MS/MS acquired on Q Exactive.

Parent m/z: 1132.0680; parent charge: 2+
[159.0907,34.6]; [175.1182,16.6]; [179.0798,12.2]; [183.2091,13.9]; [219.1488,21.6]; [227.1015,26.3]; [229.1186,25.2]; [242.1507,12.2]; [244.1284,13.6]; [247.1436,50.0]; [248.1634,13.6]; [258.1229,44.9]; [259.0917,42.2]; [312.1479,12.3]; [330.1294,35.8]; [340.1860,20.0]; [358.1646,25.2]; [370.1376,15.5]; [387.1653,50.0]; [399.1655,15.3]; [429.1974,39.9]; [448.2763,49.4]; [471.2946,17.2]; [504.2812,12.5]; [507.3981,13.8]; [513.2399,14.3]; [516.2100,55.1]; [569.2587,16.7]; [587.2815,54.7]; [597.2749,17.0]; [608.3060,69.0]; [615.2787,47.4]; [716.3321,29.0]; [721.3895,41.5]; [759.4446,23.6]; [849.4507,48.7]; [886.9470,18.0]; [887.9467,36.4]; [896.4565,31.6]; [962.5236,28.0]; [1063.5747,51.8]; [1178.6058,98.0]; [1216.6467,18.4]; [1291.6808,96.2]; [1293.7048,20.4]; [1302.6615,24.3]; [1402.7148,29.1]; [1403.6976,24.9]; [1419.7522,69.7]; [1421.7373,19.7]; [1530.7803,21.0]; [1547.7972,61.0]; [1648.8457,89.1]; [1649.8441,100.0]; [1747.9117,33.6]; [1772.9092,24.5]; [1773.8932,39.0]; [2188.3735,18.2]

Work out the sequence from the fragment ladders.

The precursor ion (m/z 1132.0680, charge 2+) has a neutral mass of 2262.121 Da.

y ions: C-terminus first, starting mass water plus a proton (19.018):
y2 248.1634: +229.1456 = possibly K + T
y4 448.2763: +200.1129 = possibly L/I + S, or T + V
y5 608.3060: +160.0297 = C(+57.02)
y6 721.3895: +113.0835 = L/I
y7 849.4507: +128.0612 = Q
y8 962.5236: +113.0729 = L/I
y9 1063.5747: +101.0511 = T
y10 1178.6058: +115.0311 = D
y11 1291.6808: +113.0750 = L/I
y12 1419.7522: +128.0714 = Q
y13 1547.7972: +128.0450 = Q
y14 1648.8457: +101.0485 = T
y15 1747.9117: +99.0660 = V
From the end of the y ladder to the whole peptide (MH+): 515.22 = residues left unassigned

b ions: N-terminus first, starting mass one proton (1.007):
b2 258.1229: +257.1156 = possibly A + W, or E + Q
b3 387.1653: +129.0424 = E
b4 516.2100: +129.0447 = E
b5 615.2787: +99.0687 = V
b6 716.3321: +101.0534 = T

These steps get as far as <257.1156>EEVTQQLDTLQLC[Carbamidomethyl]<200.1129><229.1456>, leaving the gaps open. I and L are not distinguished.

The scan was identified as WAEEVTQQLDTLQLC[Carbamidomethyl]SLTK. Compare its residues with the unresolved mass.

WA accounts for the 257.1156 gap (calc. 257.116).
SL accounts for the 200.1129 gap (calc. 200.116).
TK accounts for the 229.1456 gap (calc. 229.143).
The whole peptide comes to 2262.120 Da, against 2262.121 measured.

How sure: secure, 99%
Peak identities:
m/z 248.16: y2
m/z 448.28: y4
m/z 608.31: y5
m/z 721.39: y6
m/z 849.45: y7
m/z 962.52: y8
m/z 1063.57: y9
m/z 1178.61: y10
m/z 1291.68: y11
m/z 1419.75: y12
m/z 1547.80: y13
m/z 1648.85: y14
m/z 1747.91: y15
m/z 258.12: b2
m/z 387.17: b3
m/z 516.21: b4
m/z 615.28: b5
m/z 716.33: b6
m/z 1402.71: y12-NH3
m/z 1530.78: y13-NH3
m/z 597.27: b5-H2O
m/z 587.28: a5
m/z 229.12: internal-EV
m/z 242.15: internal-QL
m/z 259.09: internal-EE
m/z 330.13: internal-AEE
m/z 358.16: internal-EEV
m/z 429.20: internal-AEEV
m/z 159.09: imm. W
m/z 1403.70: y12-NH3 13C
m/z 1649.84: y14 13C